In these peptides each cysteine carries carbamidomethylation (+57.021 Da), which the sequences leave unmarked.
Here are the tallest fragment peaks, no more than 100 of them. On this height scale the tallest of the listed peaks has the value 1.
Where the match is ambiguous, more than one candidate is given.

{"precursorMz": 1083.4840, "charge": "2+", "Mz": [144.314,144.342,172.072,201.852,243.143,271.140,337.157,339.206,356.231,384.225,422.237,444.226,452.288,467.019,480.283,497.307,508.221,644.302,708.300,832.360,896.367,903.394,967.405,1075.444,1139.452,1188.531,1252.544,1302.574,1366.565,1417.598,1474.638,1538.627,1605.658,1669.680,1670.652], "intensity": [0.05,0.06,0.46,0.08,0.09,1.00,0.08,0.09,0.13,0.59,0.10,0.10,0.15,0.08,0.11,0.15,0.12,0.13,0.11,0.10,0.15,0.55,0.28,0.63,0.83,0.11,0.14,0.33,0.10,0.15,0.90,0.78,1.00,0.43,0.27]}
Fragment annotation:
y4 508.221
y6 +AE 708.300
y8 +GM 896.367
y9 +A 967.405
y11 +GD 1139.452
y12 +I 1252.544
y13 +N 1366.565
y15 +GD 1538.627
y16 +M 1669.680
b2 +GN 172.072
b3 +V 271.140
b4 +L 384.225
b5 +L 497.307
y6-CH4SO 644.302
y8-CH4SO 832.360
y12-CH4SO 1188.531
y13-CH4SO 1302.574
y14-CH4SO 1417.598
y15-CH4SO 1474.638
b5-NH3 480.283
a3 243.143
a4 356.231
Peptide matches:
#1 GNVLLMGDNIGDAGMAEGM(ox)ER (99%)
Chemical formula: C86H144N26O33S3
Calculated mass: 2164.9551 Da
Error: -0.8 ppm
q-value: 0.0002
From protein: 5'-nucleotidase (LOC113508579, A0A7E5X2R7)
Location: 229-249
Observed mass: 2164.953 Da
Order taken from the database: G1-N2, G7-D8, G11-D12, G14-M15, A16-E17, G18-R21

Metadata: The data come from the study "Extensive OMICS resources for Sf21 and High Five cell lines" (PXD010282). Species listed for the study: Spodoptera frugiperda and Trichoplusia ni. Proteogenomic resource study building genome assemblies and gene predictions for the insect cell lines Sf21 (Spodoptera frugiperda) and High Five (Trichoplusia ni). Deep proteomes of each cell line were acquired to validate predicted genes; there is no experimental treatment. The sample: strain: High Five; material: cells; extract: tryptic peptides, high pH reversed-phase prefractionated; method: MaxQuant Andromeda peak list, HCD FTMS. Proteins were subjected to digestion with trypsin. Fragment peaks have been charge-reduced to 1+ wherever their charge could be determined.